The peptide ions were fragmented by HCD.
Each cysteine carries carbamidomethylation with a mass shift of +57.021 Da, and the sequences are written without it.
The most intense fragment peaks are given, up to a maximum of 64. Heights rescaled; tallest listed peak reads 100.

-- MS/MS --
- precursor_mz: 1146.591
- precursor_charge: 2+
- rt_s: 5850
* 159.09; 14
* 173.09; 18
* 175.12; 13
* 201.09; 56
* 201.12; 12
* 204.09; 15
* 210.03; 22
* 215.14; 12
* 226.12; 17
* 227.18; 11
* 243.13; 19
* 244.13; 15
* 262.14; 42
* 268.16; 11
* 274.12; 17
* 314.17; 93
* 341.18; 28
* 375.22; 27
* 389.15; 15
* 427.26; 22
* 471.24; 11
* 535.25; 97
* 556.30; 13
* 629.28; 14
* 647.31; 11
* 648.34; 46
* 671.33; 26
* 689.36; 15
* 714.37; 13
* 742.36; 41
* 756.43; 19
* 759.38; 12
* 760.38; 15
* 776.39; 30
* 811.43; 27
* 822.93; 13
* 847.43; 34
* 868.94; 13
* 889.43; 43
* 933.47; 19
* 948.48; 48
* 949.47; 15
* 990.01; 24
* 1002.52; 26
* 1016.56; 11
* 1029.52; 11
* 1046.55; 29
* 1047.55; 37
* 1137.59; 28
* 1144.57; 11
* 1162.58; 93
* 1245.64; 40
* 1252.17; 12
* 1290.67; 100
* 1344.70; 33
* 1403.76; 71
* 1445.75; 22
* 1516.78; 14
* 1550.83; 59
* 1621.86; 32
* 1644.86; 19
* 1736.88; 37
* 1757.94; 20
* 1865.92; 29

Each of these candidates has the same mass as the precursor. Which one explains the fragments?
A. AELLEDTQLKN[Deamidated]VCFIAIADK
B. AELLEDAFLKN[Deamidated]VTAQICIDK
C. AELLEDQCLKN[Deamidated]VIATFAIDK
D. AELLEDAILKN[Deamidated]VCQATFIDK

B: AELLEDAFLKN[Deamidated]VTAQICIDK.

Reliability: near certain, 99%
Marked peaks: y2 = 262.14 | y3 = 375.22 | y4 = 535.25 | y5 = 648.34 | y6 = 776.39 | y7 = 847.43 | y8 = 948.48 | y9 = 1047.55 | y10 = 1162.58 | y11 = 1290.67 | y12 = 1403.76 | y13 = 1550.83 | y14 = 1621.86 | y14^2 = 811.43 | y15 = 1736.88 | y15^2 = 868.94 | y16 = 1865.92 | y16^2 = 933.47 | y17^2 = 990.01 | y18^2 = 1046.55 | b2 = 201.09 | b3 = 314.17 | b4 = 427.26 | b5 = 556.30 | b6 = 671.33 | b7 = 742.36 | b8 = 889.43 | b9 = 1002.52 | b11 = 1245.64 | b12 = 1344.70 | b13 = 1445.75 | b14 = 1516.78 | b15^2 = 822.93 | b16 = 1757.94 | y2-H2O = 244.13 | y10-H2O = 1144.57 | a2 = 173.09 | a7 = 714.37 | parent-H2O^2 = 1137.59 | int. VT = 201.12 | int. EL-CO = 215.14 | int. LL = 227.18 | int. EL = 243.13 | int. IC = 274.12 | int. CID = 389.15 | int. LLED = 471.24